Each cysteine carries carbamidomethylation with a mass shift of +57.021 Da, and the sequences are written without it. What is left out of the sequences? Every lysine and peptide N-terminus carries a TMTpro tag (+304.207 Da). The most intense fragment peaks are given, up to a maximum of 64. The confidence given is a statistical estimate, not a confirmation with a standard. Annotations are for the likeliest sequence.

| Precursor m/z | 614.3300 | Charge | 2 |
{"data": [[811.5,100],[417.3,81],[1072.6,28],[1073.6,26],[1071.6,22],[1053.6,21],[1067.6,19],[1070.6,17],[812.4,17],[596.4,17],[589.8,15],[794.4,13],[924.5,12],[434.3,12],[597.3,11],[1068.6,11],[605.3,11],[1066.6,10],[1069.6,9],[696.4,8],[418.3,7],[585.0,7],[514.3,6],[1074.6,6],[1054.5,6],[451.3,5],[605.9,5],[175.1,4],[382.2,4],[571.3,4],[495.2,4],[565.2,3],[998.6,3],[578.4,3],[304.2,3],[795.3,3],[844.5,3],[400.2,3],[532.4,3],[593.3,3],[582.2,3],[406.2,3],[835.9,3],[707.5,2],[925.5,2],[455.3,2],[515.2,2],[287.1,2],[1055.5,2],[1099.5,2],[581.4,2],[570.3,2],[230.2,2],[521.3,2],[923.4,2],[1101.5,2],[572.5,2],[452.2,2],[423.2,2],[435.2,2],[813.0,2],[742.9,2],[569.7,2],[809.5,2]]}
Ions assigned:
| m/z | ion |
|---|---|
| 175.1 | y(1) |
| 304.2 | y(2) |
| 417.3 | y(3) |
| 532.4 | y(4) |
| 794.4 | y(6) |
| 434.3 | b(1) |
| 597.3 | b(2) |
| 696.4 | b(3) |
| 811.5 | b(4) |
| 924.5 | b(5) |
| 1053.6 | b(6) |
| 287.1 | y(2)-NH3 |
| 400.2 | y(3)-NH3 |
| 514.3 | y(4)-H2O |
| 406.2 | a(1) |
| 605.3 | p-H2O 2+ |
| 418.3 | y(3) iso1 |
| 435.2 | b(1) iso1 |
| 795.3 | y(6) iso1 |
| 812.4 | b(4) iso1 |
| 925.5 | b(5) iso1 |
| 1054.5 | b(6) iso1 |
Interpretation: EYVDLER
Certainty: confident
Chemical formula: C48[13C]7H87N11[15N]2O18
Monoisotopic mass: 1226.6468 Da
Intensity explained: 56%
Bonds covered: 6 of 6
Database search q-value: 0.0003
Taxon: Homo sapiens
Order not fixed by the main ion series: none

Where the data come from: The sample analysed here came from Homo sapiens. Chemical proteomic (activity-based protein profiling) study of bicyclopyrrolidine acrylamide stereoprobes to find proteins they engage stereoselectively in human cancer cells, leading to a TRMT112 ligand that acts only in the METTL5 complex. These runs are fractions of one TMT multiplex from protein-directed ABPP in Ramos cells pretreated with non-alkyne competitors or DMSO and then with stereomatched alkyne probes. Experimental condition: strain: Ramos; material: cells; extract: streptavidin enrichment of probe-labelled proteins (protein-directed ABPP); method: TMT multiplex, MS3, Orbitrap; multiplexed conditions: DMSO or competitors FWG-1A, FWG-1B, FWG-2A, FWG-2B (50 µM, 3 h) followed by alkyne probes FWG-3A, FWG-3B, FWG-4A, FWG-4B (10 µM, 1 h); fraction: 03. Protease: trypsin. MS/MS fragmentation: CID. The fragment scans are low resolution (about ±0.5 m/z).